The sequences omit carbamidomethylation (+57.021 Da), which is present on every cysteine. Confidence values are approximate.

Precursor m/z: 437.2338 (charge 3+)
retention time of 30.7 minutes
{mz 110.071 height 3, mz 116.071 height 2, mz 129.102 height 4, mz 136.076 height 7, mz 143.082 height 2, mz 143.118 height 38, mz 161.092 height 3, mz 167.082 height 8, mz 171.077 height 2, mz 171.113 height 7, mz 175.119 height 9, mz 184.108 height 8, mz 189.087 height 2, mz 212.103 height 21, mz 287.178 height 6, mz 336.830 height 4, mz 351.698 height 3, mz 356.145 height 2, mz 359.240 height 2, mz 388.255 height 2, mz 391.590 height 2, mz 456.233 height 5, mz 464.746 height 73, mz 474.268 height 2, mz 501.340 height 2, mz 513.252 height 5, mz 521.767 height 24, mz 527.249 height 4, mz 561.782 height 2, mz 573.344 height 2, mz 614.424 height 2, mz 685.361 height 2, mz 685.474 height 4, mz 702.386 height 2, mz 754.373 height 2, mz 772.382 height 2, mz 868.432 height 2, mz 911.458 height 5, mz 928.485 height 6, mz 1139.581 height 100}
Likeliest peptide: GLPNPEELRER (confidence 0.99)
Molecular formula: C55H92N18O19 | Calculated monoisotopic mass: 1308.6786 Da | Share of listed intensity explained: 84% | Bond coverage: 6 of 10 | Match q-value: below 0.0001 | Protein: SEC7 domain-containing protein (SMACR_03809, A0A8S9A345) | Species: Sordaria macrospora | Residues whose order the peaks leave open: G1-L2, P5-E6, L8-E10
Assignments:
ion	m/z
y9	1139.581
y7++	464.746
a2	143.118
y8++	521.767
internal PN	212.103
y1	175.119
internal PN-CO	184.108
b2	171.113
y4++	287.178
y7	928.485
y8-NH3++	513.252
y7-NH3	911.458
y7-NH3++	456.233
y5++	351.698
y5	702.386
internal PEELRE	754.373
y4	573.344
y5-NH3	685.361
internal PEE	356.145
y9-NH3++	561.782

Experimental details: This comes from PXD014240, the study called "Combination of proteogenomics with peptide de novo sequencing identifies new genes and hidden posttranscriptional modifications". The biological material was derived from Sordaria macrospora. The sample: strain: R19027 (wild type); genotype: wild type; genome: PRJNA391581; material: mycelium; time: 7 days; medium: BMM liquid medium; method: trypsin digestion, pH 8. Digestion protease: trypsin.